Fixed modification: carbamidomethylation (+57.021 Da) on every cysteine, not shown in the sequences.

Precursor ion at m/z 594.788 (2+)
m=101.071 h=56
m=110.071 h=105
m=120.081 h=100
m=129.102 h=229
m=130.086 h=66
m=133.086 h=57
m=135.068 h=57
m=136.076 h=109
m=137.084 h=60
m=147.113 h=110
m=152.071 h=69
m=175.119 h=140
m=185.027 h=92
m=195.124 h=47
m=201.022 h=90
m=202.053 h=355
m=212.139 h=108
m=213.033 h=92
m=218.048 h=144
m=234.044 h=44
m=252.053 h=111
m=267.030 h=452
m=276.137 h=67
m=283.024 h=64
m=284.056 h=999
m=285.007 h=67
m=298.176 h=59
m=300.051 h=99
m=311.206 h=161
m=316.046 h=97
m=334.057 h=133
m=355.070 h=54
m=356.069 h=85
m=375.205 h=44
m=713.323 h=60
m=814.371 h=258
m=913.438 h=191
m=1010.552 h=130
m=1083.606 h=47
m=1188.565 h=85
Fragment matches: 120.081 = immonium F; 175.119 = y1; 212.139 = b2-64; 276.137 = b2; 311.206 = b3-64; 375.205 = b3; 713.323 = y5; 814.371 = y6; 913.438 = y7; 1188.565 = prec
Candidate: M(+15.99)KVTFFEDR - 0.99
Molecular formula: C53H81N13O16S; Observed mass: 1187.561 Da; Order not fixed by the main ion series: M1-K2, F5-D8

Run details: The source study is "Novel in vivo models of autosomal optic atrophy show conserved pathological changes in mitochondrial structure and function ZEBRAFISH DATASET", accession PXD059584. The sample is from Danio rerio. Conditions of this sample: material: larval heads. Proteins were proteolysed with trypsin. The instrument was Q Exactive. Fragments with a clear isotope pattern were recalculated as singly charged ions.